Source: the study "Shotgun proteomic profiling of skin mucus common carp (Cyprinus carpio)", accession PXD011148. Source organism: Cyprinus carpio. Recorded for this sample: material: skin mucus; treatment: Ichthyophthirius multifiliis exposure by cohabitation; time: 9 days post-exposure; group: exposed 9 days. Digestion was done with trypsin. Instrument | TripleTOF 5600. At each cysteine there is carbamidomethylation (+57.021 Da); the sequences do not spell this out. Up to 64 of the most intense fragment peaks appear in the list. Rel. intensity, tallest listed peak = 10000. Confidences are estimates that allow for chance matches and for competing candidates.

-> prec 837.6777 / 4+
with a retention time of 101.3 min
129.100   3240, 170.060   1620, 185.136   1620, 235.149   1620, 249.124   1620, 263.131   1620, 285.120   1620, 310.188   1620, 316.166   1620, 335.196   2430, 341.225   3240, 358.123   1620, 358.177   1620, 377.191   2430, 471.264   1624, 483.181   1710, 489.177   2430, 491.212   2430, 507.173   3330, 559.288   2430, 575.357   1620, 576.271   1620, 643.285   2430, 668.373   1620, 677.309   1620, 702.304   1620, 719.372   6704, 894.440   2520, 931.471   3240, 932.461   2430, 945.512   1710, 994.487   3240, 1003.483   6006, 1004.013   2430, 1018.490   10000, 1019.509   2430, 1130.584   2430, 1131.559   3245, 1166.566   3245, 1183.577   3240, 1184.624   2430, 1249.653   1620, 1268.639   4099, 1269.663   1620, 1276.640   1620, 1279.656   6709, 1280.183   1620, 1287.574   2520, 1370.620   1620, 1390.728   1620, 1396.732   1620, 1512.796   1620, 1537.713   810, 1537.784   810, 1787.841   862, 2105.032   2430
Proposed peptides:
#1 LADDEFVILNLVYETTDKHLSPDGQYVPR | fairly confident
Modifications: none
Molecular formula: C151H231N37O49
Share of listed intensity explained: 42%
Bonds covered: 11 of 28
Neutral mass: 3346.682 Da
Residues whose order the peaks leave open: L1-V7, Y13-D17, P22-D23, G24-R29
Annotation:
y(9): 1018.490
y(22) 2+: 1279.656
y(6): 719.372
y(17) 2+: 1003.483
y(11): 1268.639
internal DDEF: 507.173
y(10): 1131.559
y(20) 2+: 1166.566
y(8): 931.471
y(17)-H2O 2+: 994.487
internal DEFV: 491.212
b(10): 1130.584
y(18): 2105.032
y(12): 1396.732